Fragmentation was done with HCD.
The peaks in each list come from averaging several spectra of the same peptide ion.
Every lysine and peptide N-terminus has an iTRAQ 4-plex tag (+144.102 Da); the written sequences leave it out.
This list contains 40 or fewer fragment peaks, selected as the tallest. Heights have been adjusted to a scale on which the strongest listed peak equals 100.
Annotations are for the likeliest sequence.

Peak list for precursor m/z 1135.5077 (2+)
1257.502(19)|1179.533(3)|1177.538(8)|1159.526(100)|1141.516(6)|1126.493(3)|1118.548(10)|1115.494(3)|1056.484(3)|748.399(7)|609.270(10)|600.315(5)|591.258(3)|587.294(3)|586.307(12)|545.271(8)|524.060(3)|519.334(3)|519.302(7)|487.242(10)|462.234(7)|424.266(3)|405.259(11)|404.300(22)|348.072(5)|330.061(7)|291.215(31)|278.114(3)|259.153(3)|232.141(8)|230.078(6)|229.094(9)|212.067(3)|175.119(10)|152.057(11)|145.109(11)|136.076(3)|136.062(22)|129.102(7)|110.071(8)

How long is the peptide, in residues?
Peptide length = 17 residues.

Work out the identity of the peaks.
- y1 +K, 291.22
- y2 +I, 404.30
- y3 +D, 519.33
- y5 +ND, 748.40
- b1 +S, 232.14
- b3 +ET, 462.23
- b4 +M(+15.99), 609.27
- b4-CH4SO, 545.27
- b4-H2O, 591.26
- prec-H2O(2+), 1126.49
- tag ion, 145.11

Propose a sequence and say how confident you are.
1. SETM(+15.99)INNDNNNDNDDIK (confident, 99%)

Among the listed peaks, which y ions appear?
y1, y2, y3 and y5.